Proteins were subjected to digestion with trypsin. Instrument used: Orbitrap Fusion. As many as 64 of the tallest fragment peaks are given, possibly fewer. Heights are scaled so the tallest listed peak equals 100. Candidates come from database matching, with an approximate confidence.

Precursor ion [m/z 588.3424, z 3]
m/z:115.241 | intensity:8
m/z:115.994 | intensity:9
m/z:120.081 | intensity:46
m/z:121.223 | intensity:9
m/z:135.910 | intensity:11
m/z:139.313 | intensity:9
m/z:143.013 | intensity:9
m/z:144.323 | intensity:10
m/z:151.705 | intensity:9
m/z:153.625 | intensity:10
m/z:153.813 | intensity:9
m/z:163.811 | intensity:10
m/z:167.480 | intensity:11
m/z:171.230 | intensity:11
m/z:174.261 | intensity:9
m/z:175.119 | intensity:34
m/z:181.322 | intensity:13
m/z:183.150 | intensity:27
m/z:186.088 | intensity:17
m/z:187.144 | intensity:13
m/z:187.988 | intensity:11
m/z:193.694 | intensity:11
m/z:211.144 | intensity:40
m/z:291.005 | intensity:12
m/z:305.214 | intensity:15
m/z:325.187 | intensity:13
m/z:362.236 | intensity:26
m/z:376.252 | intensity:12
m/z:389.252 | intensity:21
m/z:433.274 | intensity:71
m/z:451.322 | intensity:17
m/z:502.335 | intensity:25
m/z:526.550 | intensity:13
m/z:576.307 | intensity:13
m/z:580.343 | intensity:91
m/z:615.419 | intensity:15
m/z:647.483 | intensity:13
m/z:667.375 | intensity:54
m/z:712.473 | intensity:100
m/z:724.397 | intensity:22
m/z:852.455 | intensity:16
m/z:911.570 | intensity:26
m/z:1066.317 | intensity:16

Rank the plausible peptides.
[TMTpro]-GAFSGQAQPLLTLR
Chance of being right: 0.99

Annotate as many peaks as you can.
175.12 y1 +R, 389.25 y3 +TL, 502.34 y4 +L, 615.42 y5 +L, 712.47 y6 +P, 911.57 y8 +AQ, 362.24 b1 +[TMTpro]-G, 433.27 b2 +A, 580.34 b3 +F, 667.38 b4 +S, 724.40 b5 +G, 852.46 b6 +Q, 183.15 int(PL-CO), 186.09 int(GQ), 211.14 int(PL), 120.08 imm F, 305.21 whole tag

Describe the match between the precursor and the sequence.
The m/z calculates to 588.3427, so the error is -0.5 ppm.

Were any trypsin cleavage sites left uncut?
None present.